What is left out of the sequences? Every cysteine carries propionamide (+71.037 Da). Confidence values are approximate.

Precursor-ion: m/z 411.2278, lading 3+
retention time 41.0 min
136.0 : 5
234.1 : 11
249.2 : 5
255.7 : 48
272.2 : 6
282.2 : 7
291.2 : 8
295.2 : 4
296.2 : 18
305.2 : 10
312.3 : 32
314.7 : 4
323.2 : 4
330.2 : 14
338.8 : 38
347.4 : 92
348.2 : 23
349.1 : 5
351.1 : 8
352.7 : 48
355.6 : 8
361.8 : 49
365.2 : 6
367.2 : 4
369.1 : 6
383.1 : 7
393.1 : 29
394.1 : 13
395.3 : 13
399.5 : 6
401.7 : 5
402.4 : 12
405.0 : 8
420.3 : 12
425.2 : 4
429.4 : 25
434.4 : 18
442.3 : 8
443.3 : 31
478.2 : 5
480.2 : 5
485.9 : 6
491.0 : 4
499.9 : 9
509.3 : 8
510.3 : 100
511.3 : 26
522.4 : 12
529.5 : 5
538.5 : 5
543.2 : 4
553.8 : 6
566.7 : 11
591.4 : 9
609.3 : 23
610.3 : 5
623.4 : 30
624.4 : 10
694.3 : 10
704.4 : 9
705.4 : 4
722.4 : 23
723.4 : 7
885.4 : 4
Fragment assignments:
136.0 Imm-Y
234.1 y2+
255.7 y4++
296.2 b6-H2O++
305.2 b6++
312.3 y5++
330.2 y3-NH3+
352.7 b7-H2O++
355.6 y6++
361.8 b7++
434.4 b8-H2O++
443.3 b8++
499.9 b9++
510.3 y4+
511.3 y4+ 13C
538.5 y9++
543.2 b10++
609.3 b6+
610.3 b6+ 13C
623.4 y5+
624.4 y5+ 13C
704.4 b7-H2O+
705.4 b7-H2O+ 13C
722.4 b7+
723.4 b7+ 13C
885.4 b8+
Ranked matches:
1. GVHDLSLYISK, near certain, 99%
Precursor error: +0.6 ppm
Intensity explained: 55%
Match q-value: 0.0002
Neutral mass: 1230.662 Da

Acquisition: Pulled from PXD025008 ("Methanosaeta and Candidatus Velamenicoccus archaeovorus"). Recorded for this sample: run type: fraction series; organism: Methanosaeta and Candidatus Velamenicoccus archaeovorus (enrichment culture); material: cells; medium: methanogenic medium with limonene as carbon source; extract: 10 000 S pellet (10kS cells); fraction: gel slice 02. Digest: trypsin. Acquisition: CID on LTQ Orbitrap Velos. Fragment m/z values are accurate only to about 0.5.